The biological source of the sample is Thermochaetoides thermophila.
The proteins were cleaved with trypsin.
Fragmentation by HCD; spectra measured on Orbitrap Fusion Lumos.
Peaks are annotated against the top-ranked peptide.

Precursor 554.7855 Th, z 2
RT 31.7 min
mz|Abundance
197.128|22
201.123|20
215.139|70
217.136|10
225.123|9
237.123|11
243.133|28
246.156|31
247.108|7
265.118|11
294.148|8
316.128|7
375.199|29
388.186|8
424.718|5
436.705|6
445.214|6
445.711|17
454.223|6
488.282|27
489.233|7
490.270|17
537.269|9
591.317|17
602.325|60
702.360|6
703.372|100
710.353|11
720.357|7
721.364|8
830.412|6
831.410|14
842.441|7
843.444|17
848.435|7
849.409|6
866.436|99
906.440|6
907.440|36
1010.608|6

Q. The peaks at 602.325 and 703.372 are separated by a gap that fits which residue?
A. With a residue mass of 101.048, threonine (T) matches the gap of 101.047.

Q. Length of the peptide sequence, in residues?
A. The peptide is 9 residues long.

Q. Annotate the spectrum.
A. 215.139 -> a2, 225.123 -> b2-18, 237.123 -> int(YT-28), 243.133 -> b2, 246.156 -> y2, 247.108 -> int(YT-18), 265.118 -> int(YT), 375.199 -> y3, 388.186 -> b3-18, 424.718 -> y7-18^2, 488.282 -> y4, 489.233 -> b4-18, 602.325 -> y5, 703.372 -> y6, 849.409 -> y7-17, 866.436 -> y7

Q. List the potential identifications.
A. ELYTNLEAR (secure, 99%)
Probable second peptide in the scan: TVWETPVM(+15.99)K/2 at m/z 553.78, with 201.123 -> b2, 294.148 -> y2, 490.270 -> y4, 591.317 -> y5, 720.357 -> y6, 906.440 -> y7